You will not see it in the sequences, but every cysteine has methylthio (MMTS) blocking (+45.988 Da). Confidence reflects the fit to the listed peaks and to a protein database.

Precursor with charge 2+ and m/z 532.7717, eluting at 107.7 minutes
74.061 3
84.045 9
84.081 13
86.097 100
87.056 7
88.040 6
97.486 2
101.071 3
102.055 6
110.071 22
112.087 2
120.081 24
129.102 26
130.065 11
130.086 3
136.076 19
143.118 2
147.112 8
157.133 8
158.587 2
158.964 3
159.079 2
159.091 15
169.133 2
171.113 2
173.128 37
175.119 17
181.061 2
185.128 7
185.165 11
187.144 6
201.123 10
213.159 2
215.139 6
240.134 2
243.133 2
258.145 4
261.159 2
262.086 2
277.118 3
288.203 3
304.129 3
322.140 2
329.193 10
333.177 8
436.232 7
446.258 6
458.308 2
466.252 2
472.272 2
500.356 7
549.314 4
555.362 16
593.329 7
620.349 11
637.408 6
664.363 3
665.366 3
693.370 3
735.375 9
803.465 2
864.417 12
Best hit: SLEDAIFNR [99%]
PTMs: none
Formula: C46H73N13O16
Mass error: -0.9 ppm
Cleavages seen: 6 of 8
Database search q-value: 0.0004
Peak annotations:
74.061 3 unknown
84.045 9 Imm-E-H2O
84.081 13 unknown
86.097 100 Imm-L/I
87.056 7 Imm-N
88.040 6 Imm-D
97.486 2 unknown
101.071 3 unknown
102.055 6 Imm-E
110.071 22 unknown
112.087 2 Imm-R-NH3
120.081 24 Imm-F
129.102 26 unknown
130.065 11 unknown
130.086 3 unknown
136.076 19 unknown
143.118 2 unknown
147.112 8 unknown
157.133 8 internal-AI-CO
158.587 2 unknown
158.964 3 unknown
159.079 2 unknown
159.091 15 unknown
169.133 2 unknown
171.113 2 unknown
173.128 37 a2
175.119 17 y1
181.061 2 unknown
185.128 7 internal-AI
185.165 11 unknown
187.144 6 unknown
201.123 10 b2
213.159 2 unknown
215.139 6 internal-LE-CO
240.134 2 unknown
243.133 2 internal-LE
258.145 4 unknown
261.159 2 internal-IF
262.086 2 unknown
277.118 3 unknown
288.203 3 unknown
304.129 3 unknown
322.140 2 unknown
329.193 10 unknown
333.177 8 unknown
436.232 7 y3
446.258 6 unknown
458.308 2 unknown
466.252 2 unknown
472.272 2 unknown
500.356 7 unknown
549.314 4 y4
555.362 16 unknown
593.329 7 unknown
620.349 11 y5
637.408 6 unknown
664.363 3 unknown
665.366 3 unknown
693.370 3 unknown
735.375 9 y6
803.465 2 unknown
864.417 12 y7

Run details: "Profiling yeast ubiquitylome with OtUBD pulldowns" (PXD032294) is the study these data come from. Species sampled: Saccharomyces cerevisiae. Experimental condition: material: whole cell lysate, affinity pulldown eluate; medium: YPD; time: mid-exponential phase. The digest was prepared with trypsin. Acquisition instrument: Q Exactive.